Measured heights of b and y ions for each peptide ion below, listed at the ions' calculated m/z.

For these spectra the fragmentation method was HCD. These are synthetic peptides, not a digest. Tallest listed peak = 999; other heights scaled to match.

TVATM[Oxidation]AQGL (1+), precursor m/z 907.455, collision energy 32
<pre>
132.102 (rel. 149) [y1]
189.123 (rel. 40) [y2]
201.123 (rel. 966) [b2]
272.160 (rel. 685) [b3]
317.182 (rel. 754) [y3]
373.208 (rel. 999) [b4]
388.219 (rel. 452) [y4]
520.244 (rel. 663) [b5]
535.254 (rel. 453) [y5]
591.281 (rel. 634) [b6]
636.302 (rel. 286) [y6]
707.339 (rel. 174) [y7]
719.339 (rel. 281) [b7]
776.361 (rel. 187) [b8]
</pre>

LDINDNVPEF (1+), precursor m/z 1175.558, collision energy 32
<pre>
166.086 (rel. 28) [y1]
229.118 (rel. 312) [b2]
295.129 (rel. 87) [y2]
342.202 (rel. 135) [b3]
392.182 (rel. 999) [y3]
456.245 (rel. 170) [b4]
491.250 (rel. 98) [y4]
571.272 (rel. 475) [b5]
685.315 (rel. 320) [b6]
784.384 (rel. 502) [b7]
</pre>

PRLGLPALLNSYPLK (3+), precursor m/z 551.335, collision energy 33
<pre>
147.113 (rel. 269) [y1]
260.197 (rel. 105) [y2]
317.705 (rel. 356) [b6++]
353.224 (rel. 211) [b7++]
357.250 (rel. 652) [y3]
409.766 (rel. 102) [b8++]
520.313 (rel. 128) [y4]
537.351 (rel. 417) [b5]
558.327 (rel. 83) [y10++]
607.345 (rel. 198) [y5]
699.921 (rel. 72) [y13++]
705.441 (rel. 999) [b7]
721.388 (rel. 671) [y6]
818.525 (rel. 568) [b8]
834.472 (rel. 429) [y7]
947.556 (rel. 115) [y8]
1018.593 (rel. 57) [y9]
</pre>

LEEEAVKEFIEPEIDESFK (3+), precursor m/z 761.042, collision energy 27
<pre>
147.113 (rel. 58) [y1]
243.134 (rel. 284) [b2]
294.181 (rel. 20) [y2]
372.177 (rel. 81) [b3]
381.213 (rel. 71) [y3]
482.735 (rel. 843) [y8++]
501.219 (rel. 40) [b4]
510.256 (rel. 88) [y4]
538.269 (rel. 62) [b9++]
572.256 (rel. 73) [b5]
625.283 (rel. 131) [y5]
671.325 (rel. 266) [b6]
738.367 (rel. 149) [y6]
805.901 (rel. 91) [y13++]
867.409 (rel. 107) [y7]
890.954 (rel. 72) [y15++]
928.462 (rel. 118) [b8]
955.475 (rel. 59) [y16++]
964.462 (rel. 999) [y8]
1019.996 (rel. 269) [y17++]
1075.531 (rel. 335) [b9]
1084.518 (rel. 82) [y18++]
1093.505 (rel. 168) [y9]
1188.615 (rel. 88) [b10]
1206.589 (rel. 68) [y10]
1317.657 (rel. 99) [b11]
1482.700 (rel. 37) [y12]
</pre>

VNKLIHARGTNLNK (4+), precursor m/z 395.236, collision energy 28
<pre>
147.113 (rel. 223) [y1]
214.119 (rel. 62) [b2]
261.156 (rel. 141) [y2]
337.521 (rel. 130) [y9+++]
342.214 (rel. 29) [b3]
353.224 (rel. 14) [b6++]
374.240 (rel. 26) [y3]
375.216 (rel. 23) [y10+++]
401.730 (rel. 18) [y7++]
402.235 (rel. 47) [b11+++]
412.911 (rel. 44) [y11+++]
437.249 (rel. 223) [y8++]
439.930 (rel. 11) [b12+++]
455.298 (rel. 74) [b4]
455.609 (rel. 412) [y12+++]
477.944 (rel. 16) [b13+++]
488.283 (rel. 414) [y4]
493.623 (rel. 999) [y13+++]
505.778 (rel. 478) [y9++]
562.320 (rel. 558) [y10++]
568.382 (rel. 11) [b5]
602.849 (rel. 189) [b11++]
618.862 (rel. 711) [y11++]
646.352 (rel. 18) [y6]
659.391 (rel. 72) [b12++]
682.910 (rel. 53) [y12++]
873.490 (rel. 27) [y8]
1010.549 (rel. 11) [y9]
1123.633 (rel. 9) [y10]
</pre>

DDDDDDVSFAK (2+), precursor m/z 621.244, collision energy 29
<pre>
147.113 (rel. 304) [y1]
218.150 (rel. 360) [y2]
231.061 (rel. 999) [b2]
346.088 (rel. 384) [b3]
365.218 (rel. 271) [y3]
452.250 (rel. 753) [y4]
461.115 (rel. 222) [b4]
551.319 (rel. 300) [y5]
576.142 (rel. 43) [b5]
666.346 (rel. 443) [y6]
691.169 (rel. 42) [b6]
781.373 (rel. 599) [y7]
896.400 (rel. 682) [y8]
1011.427 (rel. 929) [y9]
</pre>

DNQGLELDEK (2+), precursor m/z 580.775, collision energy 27
<pre>
147.113 (rel. 132) [y1]
230.077 (rel. 242) [b2]
276.155 (rel. 230) [y2]
358.136 (rel. 105) [b3]
391.182 (rel. 206) [y3]
415.157 (rel. 108) [b4]
466.240 (rel. 111) [y8++]
504.266 (rel. 241) [y4]
528.241 (rel. 50) [b5]
633.309 (rel. 511) [y5]
657.284 (rel. 31) [b6]
746.393 (rel. 207) [y6]
803.415 (rel. 999) [y7]
931.473 (rel. 233) [y8]
</pre>

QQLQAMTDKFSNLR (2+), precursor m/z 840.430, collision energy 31
<pre>
175.119 (rel. 258) [y1]
257.124 (rel. 468) [b2]
288.203 (rel. 93) [y2]
370.208 (rel. 370) [b3]
402.246 (rel. 54) [y3]
489.278 (rel. 247) [y4]
490.762 (rel. 24) [y8++]
498.267 (rel. 55) [b4]
556.282 (rel. 42) [y9++]
569.304 (rel. 47) [b5]
591.800 (rel. 114) [y10++]
636.346 (rel. 302) [y5]
655.830 (rel. 177) [y11++]
712.372 (rel. 380) [y12++]
753.375 (rel. 23) [b13++]
764.441 (rel. 632) [y6]
776.401 (rel. 180) [y13++]
879.468 (rel. 280) [y7]
980.516 (rel. 659) [y8]
1111.556 (rel. 718) [y9]
1182.594 (rel. 999) [y10]
1191.583 (rel. 33) [b10]
1310.652 (rel. 612) [y11]
1423.736 (rel. 554) [y12]
1505.742 (rel. 54) [b13]
</pre>

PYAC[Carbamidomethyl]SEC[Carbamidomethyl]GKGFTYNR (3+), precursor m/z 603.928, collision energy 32
<pre>
175.119 (rel. 73) [y1]
261.123 (rel. 275) [b2]
289.162 (rel. 41) [y2]
332.160 (rel. 105) [b3]
443.233 (rel. 29) [y7++]
452.225 (rel. 81) [y3]
471.743 (rel. 28) [y8++]
492.191 (rel. 33) [b4]
551.759 (rel. 121) [y9++]
553.273 (rel. 165) [y4]
555.721 (rel. 17) [b10++]
579.223 (rel. 10) [b5]
616.280 (rel. 45) [y10++]
659.796 (rel. 212) [y11++]
700.341 (rel. 108) [y5]
708.266 (rel. 26) [b6]
739.811 (rel. 464) [y12++]
757.363 (rel. 639) [y6]
775.330 (rel. 999) [y13++]
856.861 (rel. 629) [y14++]
868.296 (rel. 10) [b7]
885.458 (rel. 83) [y7]
942.479 (rel. 190) [y8]
1102.510 (rel. 141) [y9]
1231.552 (rel. 58) [y10]
1318.584 (rel. 94) [y11]
1478.615 (rel. 17) [y12]
</pre>

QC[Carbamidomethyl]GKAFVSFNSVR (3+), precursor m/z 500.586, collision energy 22
<pre>
175.119 (rel. 72) [y1]
238.135 (rel. 27) [y4++]
274.187 (rel. 48) [y2]
289.096 (rel. 60) [b2]
311.669 (rel. 158) [y5++]
346.663 (rel. 59) [b6++]
355.185 (rel. 253) [y6++]
361.219 (rel. 171) [y3]
396.197 (rel. 143) [b7++]
404.719 (rel. 81) [y7++]
439.713 (rel. 33) [b8++]
475.262 (rel. 713) [y4]
478.253 (rel. 32) [y8++]
513.247 (rel. 52) [b9++]
577.819 (rel. 22) [y10++]
606.330 (rel. 243) [y11++]
622.331 (rel. 490) [y5]
686.346 (rel. 120) [y12++]
692.318 (rel. 104) [b6]
709.363 (rel. 999) [y6]
791.387 (rel. 56) [b7]
808.431 (rel. 119) [y7]
878.419 (rel. 26) [b8]
</pre>

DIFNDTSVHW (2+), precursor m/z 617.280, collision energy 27
<pre>
205.097 (rel. 78) [y1]
229.118 (rel. 537) [b2]
342.156 (rel. 398) [y2]
376.187 (rel. 89) [b3]
429.691 (rel. 12) [y7++]
441.224 (rel. 62) [y3]
490.230 (rel. 23) [b4]
503.225 (rel. 343) [y8++]
528.257 (rel. 191) [y4]
559.767 (rel. 12) [y9++]
605.257 (rel. 21) [b5]
629.304 (rel. 242) [y5]
706.304 (rel. 13) [b6]
744.331 (rel. 412) [y6]
858.374 (rel. 696) [y7]
1005.442 (rel. 999) [y8]
</pre>

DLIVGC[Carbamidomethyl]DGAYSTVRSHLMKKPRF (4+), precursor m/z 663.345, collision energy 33
<pre>
166.086 (rel. 140) [y1]
183.117 (rel. 53) [y4+++]
229.118 (rel. 999) [b2]
322.187 (rel. 9) [y2]
338.219 (rel. 7) [y5++]
342.202 (rel. 473) [b3]
403.739 (rel. 28) [y6++]
419.240 (rel. 72) [y3]
441.271 (rel. 30) [b4]
460.281 (rel. 52) [y7++]
528.810 (rel. 17) [y8++]
547.335 (rel. 60) [y4]
572.326 (rel. 10) [y9++]
583.991 (rel. 37) [y14+++]
607.670 (rel. 19) [y15+++]
626.677 (rel. 125) [y16+++]
650.377 (rel. 44) [y10++]
665.019 (rel. 67) [y17+++]
675.430 (rel. 67) [y5]
699.911 (rel. 34) [y11++]
718.363 (rel. 163) [y18+++]
737.370 (rel. 475) [y19+++]
750.435 (rel. 65) [y12++]
770.393 (rel. 275) [y20+++]
793.951 (rel. 272) [y13++]
806.471 (rel. 100) [y6]
808.088 (rel. 22) [y21+++]
875.483 (rel. 307) [y14++]
911.001 (rel. 84) [y15++]
919.555 (rel. 43) [y7]
939.512 (rel. 312) [y16++]
997.025 (rel. 267) [y17++]
1077.041 (rel. 35) [y18++]
1105.552 (rel. 195) [y19++]
1155.086 (rel. 12) [y20++]
</pre>